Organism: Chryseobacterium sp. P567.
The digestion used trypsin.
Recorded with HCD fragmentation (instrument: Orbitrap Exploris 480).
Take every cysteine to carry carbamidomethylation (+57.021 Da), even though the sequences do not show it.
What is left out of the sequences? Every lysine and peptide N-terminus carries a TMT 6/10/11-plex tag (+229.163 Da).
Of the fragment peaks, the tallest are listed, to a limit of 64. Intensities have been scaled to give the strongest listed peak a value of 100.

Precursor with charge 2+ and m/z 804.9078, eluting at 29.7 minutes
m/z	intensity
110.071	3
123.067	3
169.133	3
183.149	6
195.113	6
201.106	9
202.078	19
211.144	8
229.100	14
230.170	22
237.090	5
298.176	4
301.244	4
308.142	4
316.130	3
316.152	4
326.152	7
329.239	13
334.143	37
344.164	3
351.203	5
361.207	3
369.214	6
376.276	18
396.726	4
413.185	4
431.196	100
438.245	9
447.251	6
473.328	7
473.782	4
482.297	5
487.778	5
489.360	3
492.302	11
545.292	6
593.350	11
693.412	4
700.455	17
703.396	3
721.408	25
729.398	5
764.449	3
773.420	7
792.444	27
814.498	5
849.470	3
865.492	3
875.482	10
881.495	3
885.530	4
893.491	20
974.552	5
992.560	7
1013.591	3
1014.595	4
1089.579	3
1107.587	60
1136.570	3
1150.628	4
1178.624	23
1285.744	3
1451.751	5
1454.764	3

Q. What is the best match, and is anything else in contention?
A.
1. VYTQATVDAPPMS | confident

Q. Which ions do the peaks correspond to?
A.
* 195.113 = internal PP
* 201.106 = internal PM-28
* 229.100 = internal PM
* 230.170 = cleaved tag
* 237.090 = y2
* 301.244 = a1
* 316.130 = y3-18
* 316.152 = internal TVD
* 326.152 = internal PPM
* 329.239 = b1
* 334.143 = y3
* 413.185 = y4-18
* 431.196 = y4
* 492.302 = b2
* 593.350 = b3
* 693.412 = a4
* 703.396 = b4-18
* 721.408 = b4
* 764.449 = a5
* 792.444 = b5
* 865.492 = a6
* 875.482 = b6-18
* 893.491 = b6
* 974.552 = b7-18
* 992.560 = b7
* 1089.579 = b8-18
* 1107.587 = b8
* 1150.628 = a9
* 1178.624 = b9

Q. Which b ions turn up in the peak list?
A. b1, b2, b3, b4, b5, b6, b7, b8 and b9.

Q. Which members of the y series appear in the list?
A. y2, y3 and y4.

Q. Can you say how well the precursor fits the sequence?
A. Error -3.6 ppm vs. calculated m/z 804.9107.